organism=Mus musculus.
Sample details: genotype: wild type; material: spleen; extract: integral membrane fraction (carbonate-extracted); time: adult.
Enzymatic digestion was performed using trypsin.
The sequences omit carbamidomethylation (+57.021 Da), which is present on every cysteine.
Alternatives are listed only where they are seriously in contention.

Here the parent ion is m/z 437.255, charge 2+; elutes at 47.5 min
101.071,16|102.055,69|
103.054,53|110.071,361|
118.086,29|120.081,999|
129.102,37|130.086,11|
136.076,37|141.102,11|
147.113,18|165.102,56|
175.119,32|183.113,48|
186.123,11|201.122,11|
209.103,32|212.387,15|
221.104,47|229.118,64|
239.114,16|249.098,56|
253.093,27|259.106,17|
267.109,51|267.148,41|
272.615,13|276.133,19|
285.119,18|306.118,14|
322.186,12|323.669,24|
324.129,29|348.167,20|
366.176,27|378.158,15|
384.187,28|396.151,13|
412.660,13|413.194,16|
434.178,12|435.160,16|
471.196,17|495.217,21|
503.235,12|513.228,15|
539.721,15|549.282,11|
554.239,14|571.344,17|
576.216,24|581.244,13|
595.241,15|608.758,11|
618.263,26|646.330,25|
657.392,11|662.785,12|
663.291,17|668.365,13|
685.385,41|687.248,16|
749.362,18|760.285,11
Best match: KIETVNVA - 90%
Mods: none
Chemical formula: C38H68N10O13
Monoisotopic mass: 872.4967 Da
Explained intensity: 5%
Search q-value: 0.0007
Protein's organism: Mus musculus
Observed mass: 872.495 Da
Assignments: 102.06 = immonium E, 571.34 = b5, 657.39 = a6, 668.37 = b6-NH3, 685.39 = b6